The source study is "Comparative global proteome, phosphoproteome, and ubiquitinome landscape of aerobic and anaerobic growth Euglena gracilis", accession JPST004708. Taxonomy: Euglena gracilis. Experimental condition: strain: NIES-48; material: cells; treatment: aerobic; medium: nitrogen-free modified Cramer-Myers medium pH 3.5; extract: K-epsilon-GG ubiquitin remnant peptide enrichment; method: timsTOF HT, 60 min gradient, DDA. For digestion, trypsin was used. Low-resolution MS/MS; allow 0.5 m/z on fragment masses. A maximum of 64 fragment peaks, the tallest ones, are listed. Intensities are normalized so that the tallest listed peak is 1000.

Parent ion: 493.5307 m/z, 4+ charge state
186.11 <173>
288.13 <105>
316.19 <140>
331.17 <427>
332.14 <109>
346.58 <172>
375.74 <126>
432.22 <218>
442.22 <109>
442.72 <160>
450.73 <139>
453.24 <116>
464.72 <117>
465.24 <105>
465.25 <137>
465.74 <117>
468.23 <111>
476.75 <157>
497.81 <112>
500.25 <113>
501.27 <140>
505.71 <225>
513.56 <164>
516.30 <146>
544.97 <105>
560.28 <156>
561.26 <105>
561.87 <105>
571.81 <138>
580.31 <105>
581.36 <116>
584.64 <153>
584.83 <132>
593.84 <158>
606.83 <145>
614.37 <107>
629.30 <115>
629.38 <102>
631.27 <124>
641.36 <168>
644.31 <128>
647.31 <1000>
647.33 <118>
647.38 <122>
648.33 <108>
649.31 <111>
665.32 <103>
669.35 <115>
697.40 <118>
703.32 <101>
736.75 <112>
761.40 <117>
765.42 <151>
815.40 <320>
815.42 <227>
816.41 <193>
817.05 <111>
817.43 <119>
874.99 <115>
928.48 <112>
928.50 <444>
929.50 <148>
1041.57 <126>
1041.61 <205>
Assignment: MKHIAAYLLVALSGATPSK (confidence 99%)
PTMs: none
Intensity explained: 35%
Cleavages seen: 9 of 18
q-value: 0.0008
Identified fragments:
ion	m/z
y3	331.17
y4	432.22
y6	560.28
y7	647.31
y10++	465.74
b5	581.36
b7	815.40
b8	928.50
b8++	464.72
b9	1041.61
b11++	606.83
y7-H2O	629.30
b8 M+1	929.50